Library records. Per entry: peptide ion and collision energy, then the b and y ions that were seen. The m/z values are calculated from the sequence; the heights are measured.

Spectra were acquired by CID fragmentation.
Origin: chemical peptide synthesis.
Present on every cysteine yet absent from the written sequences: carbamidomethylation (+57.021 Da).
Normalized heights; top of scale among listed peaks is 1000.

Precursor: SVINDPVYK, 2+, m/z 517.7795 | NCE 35
<pre>
	147.1128/5 [y1]
	187.1077/236 [b2]
	300.1918/89 [b3]
	310.1761/42 [y2]
	311.1658/8 [y5^2+]
	368.1872/3 [y6^2+]
	409.2445/6 [y3]
	414.2347/39 [b4]
	424.7292/629 [y7^2+]
	474.2635/23 [y8^2+]
	506.2973/100 [y4]
	529.2617/35 [b5]
	621.3243/130 [y5]
	626.3144/2 [b6]
	725.3828/27 [b7]
	735.3672/422 [y6]
	848.4512/1000 [y7]
	888.4462/62 [b8]
	947.5197/1 [y8]
</pre>

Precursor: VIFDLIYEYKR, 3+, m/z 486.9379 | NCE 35
<pre>
	175.1190/11 [y1]
	213.1598/1000 [b2]
	233.6423/13 [y3^2+]
	298.1635/7 [y4^2+]
	303.2139/3 [y2]
	360.2282/43 [b3]
	379.6952/52 [y5^2+]
	436.2372/58 [y6^2+]
	466.2773/22 [y3]
	475.2551/26 [b4]
	492.7793/98 [y7^2+]
	550.2928/264 [y8^2+]
	588.3392/22 [b5]
	595.3198/13 [y4]
	680.3690/857 [y10^2+]
	701.4232/16 [b6]
	758.3832/58 [y5]
	864.4866/3 [b7]
	871.4672/7 [y6]
	984.5513/3 [y7]
	993.5292/3 [b8]
	1099.5782/1 [y8]
	1156.5925/1 [b9]
</pre>

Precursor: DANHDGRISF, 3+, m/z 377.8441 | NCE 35
<pre>
	166.0863/144 [y1]
	187.0713/104 [b2]
	219.5902/9 [b4^2+]
	253.1183/33 [y2]
	277.1037/16 [b5^2+]
	290.1661/7 [y5^2+]
	301.1143/3 [b3]
	347.6796/15 [y6^2+]
	366.2024/415 [y3]
	383.6650/2 [b7^2+]
	416.2090/20 [y7^2+]
	438.1732/6 [b4]
	440.2070/54 [b8^2+]
	473.2305/1000 [y8^2+]
	483.7230/384 [b9^2+]
	508.7491/63 [y9^2+]
	522.3035/4 [y4]
	553.2001/5 [b5]
	579.3250/14 [y5]
	610.2216/1 [b6]
	694.3519/8 [y6]
	831.4108/1 [y7]
</pre>

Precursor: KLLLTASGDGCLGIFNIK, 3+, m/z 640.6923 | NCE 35
<pre>
	187.6235/2 [y3^2+]
	242.1863/17 [b2]
	260.1969/33 [y2]
	261.1577/26 [y4^2+]
	285.2047/8 [b5^2+]
	346.2105/26 [y6^2+]
	355.2704/42 [b3]
	364.2393/17 [b7^2+]
	374.2398/78 [y3]
	402.7525/137 [y7^2+]
	450.2635/28 [b9^2+]
	468.3544/121 [b4]
	478.7742/37 [b10^2+]
	482.7679/143 [y8^2+]
	511.2786/70 [y9^2+]
	521.3082/400 [y4]
	558.7896/136 [b11^2+]
	568.7921/45 [y10^2+]
	569.4021/250 [b5]
	597.3028/207 [y11^2+]
	615.3315/462 [b12^2+]
	634.3923/233 [y5]
	640.8188/3 [y12^2+]
	643.8423/3 [b13^2+]
	676.3373/78 [y13^2+]
	691.4138/1000 [y6]
	700.3843/206 [b14^2+]
	726.8612/219 [y14^2+]
	727.4713/219 [b7]
	773.9185/99 [b15^2+]
	783.4033/88 [y15^2+]
	784.4927/48 [b8]
	804.4978/188 [y7]
	839.9453/81 [y16^2+]
	887.4820/168 [b17^2+]
	896.4873/30 [y17^2+]
	899.5197/30 [b9]
	956.5411/42 [b10]
	964.5284/42 [y8]
	1021.5499/29 [y9]
	1116.5718/83 [b11]
	1136.5769/7 [y10]
	1229.6559/5 [b12]
	1286.6772/10 [b13]
</pre>

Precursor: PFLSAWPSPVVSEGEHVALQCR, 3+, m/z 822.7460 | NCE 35
<pre>
	245.1284/19 [b2]
	324.1683/3 [y5^2+]
	335.1496/3 [y2]
	358.2125/27 [b3]
	442.2320/11 [y7^2+]
	445.2445/18 [b4]
	463.2082/10 [y3]
	516.2817/49 [b5]
	535.2640/9 [y9^2+]
	576.2922/15 [y4]
	599.7853/6 [y10^2+]
	643.3013/13 [y11^2+]
	647.3293/34 [y5]
	702.3610/193 [b6]
	742.3698/6 [y13^2+]
	746.3978/23 [y6]
	790.8961/38 [y14^2+]
	799.4138/20 [b7]
	834.4121/37 [y15^2+]
	860.9201/9 [b16^2+]
	882.9385/1000 [y16^2+]
	883.4567/1000 [y7]
	886.4457/6 [b8]
	910.4543/12 [b17^2+]
	945.9729/14 [b18^2+]
	975.9781/483 [y17^2+]
	983.4985/6 [b9]
	1002.5149/5 [b19^2+]
	1011.4967/147 [y18^2+]
	1012.4993/20 [y8]
	1055.0127/268 [y19^2+]
	1066.5442/4 [b20^2+]
	1069.5208/17 [y9]
	1082.5669/5 [b10]
	1111.5548/189 [y20^2+]
	1146.5596/8 [b21^2+]
	1181.6354/6 [b11]
	1185.0890/8 [y21^2+]
	1198.5634/7 [y10]
	1268.6674/1 [b12]
	1285.5953/11 [y11]
	1384.6638/7 [y12]
	1397.7100/1 [b13]
	1454.7314/1 [b14]
	1483.7322/1 [y13]
	1580.7849/3 [y14]
	1583.7740/3 [b15]
	1667.8170/1 [y15]
	1764.8698/1 [y16]
</pre>

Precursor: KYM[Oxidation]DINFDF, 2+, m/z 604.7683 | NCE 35
<pre>
	281.1132/560 [y2]
	292.1656/20 [b2]
	334.1596/3 [b5^2+]
	391.1811/16 [b6^2+]
	428.1816/219 [y3]
	439.2010/206 [b3]
	464.7153/111 [b7^2+]
	522.2288/742 [b8^2+]
	542.2245/541 [y4]
	554.2279/47 [b4]
	655.3086/24 [y5]
	667.3120/834 [b5]
	770.3356/98 [y6]
	781.3549/527 [b6]
	917.3710/19 [y7]
	928.4233/1000 [b7]
	1043.4503/996 [b8]
	1080.4343/1 [y8]
</pre>

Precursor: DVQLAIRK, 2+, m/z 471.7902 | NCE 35
<pre>
	147.1128/37 [y1]
	215.1026/293 [b2]
	244.1712/5 [y4^2+]
	300.7132/9 [y5^2+]
	303.2139/210 [y2]
	343.1612/495 [b3]
	364.7425/417 [y6^2+]
	398.7374/51 [b7^2+]
	414.2767/751 [y7^2+]
	416.2980/377 [y3]
	456.2453/203 [b4]
	487.3351/871 [y4]
	527.2824/167 [b5]
	600.4191/1000 [y5]
	640.3665/34 [b6]
	728.4777/582 [y6]
	796.4676/272 [b7]
	827.5461/2 [y7]
</pre>